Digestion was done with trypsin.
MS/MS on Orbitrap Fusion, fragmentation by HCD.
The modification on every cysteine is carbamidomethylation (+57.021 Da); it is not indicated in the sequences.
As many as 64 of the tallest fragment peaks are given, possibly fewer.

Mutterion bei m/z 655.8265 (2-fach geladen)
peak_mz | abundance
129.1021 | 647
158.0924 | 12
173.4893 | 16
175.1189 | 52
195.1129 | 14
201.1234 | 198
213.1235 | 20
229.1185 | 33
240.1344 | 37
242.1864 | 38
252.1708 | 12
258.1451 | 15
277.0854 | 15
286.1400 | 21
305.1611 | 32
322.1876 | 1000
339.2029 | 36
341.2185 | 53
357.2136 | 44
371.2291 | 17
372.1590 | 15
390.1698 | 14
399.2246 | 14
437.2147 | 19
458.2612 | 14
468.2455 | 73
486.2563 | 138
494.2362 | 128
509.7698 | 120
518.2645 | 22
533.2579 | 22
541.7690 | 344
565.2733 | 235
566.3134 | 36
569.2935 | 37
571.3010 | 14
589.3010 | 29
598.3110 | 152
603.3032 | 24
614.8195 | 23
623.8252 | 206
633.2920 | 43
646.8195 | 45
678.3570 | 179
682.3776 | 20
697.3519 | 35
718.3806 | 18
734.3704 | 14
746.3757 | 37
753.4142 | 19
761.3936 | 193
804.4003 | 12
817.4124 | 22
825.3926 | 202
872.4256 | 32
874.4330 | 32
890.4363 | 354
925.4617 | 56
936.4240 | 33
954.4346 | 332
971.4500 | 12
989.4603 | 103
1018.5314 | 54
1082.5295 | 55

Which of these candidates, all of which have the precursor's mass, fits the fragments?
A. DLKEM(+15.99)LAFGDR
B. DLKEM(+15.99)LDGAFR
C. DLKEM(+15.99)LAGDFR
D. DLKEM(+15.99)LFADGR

C, which is DLKEM(+15.99)LAGDFR.

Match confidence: 99%
What each peak is:
175.1189,y1
322.1876,y2
437.2147,y3
494.2362,y4
565.2733,y5
678.3570,y6
825.3926,y7
954.4346,y8
1082.5295,y9
541.7690,y9++
598.3110,y10++
229.1185,b2
357.2136,b3
486.2563,b4
633.2920,b5
746.3757,b6
817.4124,b7
874.4330,b8
989.4603,b9
158.0924,y1-NH3
305.1611,y2-NH3
761.3936,y7-CH4SO
890.4363,y8-CH4SO
936.4240,y8-H2O
1018.5314,y9-CH4SO
509.7698,y9-CH4SO++
533.2579,y9-NH3++
566.3134,y10-CH4SO++
589.3010,y10-H2O++
339.2029,b3-H2O
468.2455,b4-H2O
569.2935,b5-CH4SO
682.3776,b6-CH4SO
753.4142,b7-CH4SO
925.4617,b9-CH4SO
971.4500,b9-H2O
201.1234,a2
458.2612,a4
718.3806,a6
623.8252,prec-CH4SO++
646.8195,prec-H2O++
240.1344,internal KE-H2O
242.1864,internal LK
258.1451,internal KE
277.0854,internal EM(+15.99)
371.2291,internal LKE
372.1590,internal EM(+15.99)L-H2O
390.1698,internal EM(+15.99)L
518.2645,internal LKEM(+15.99)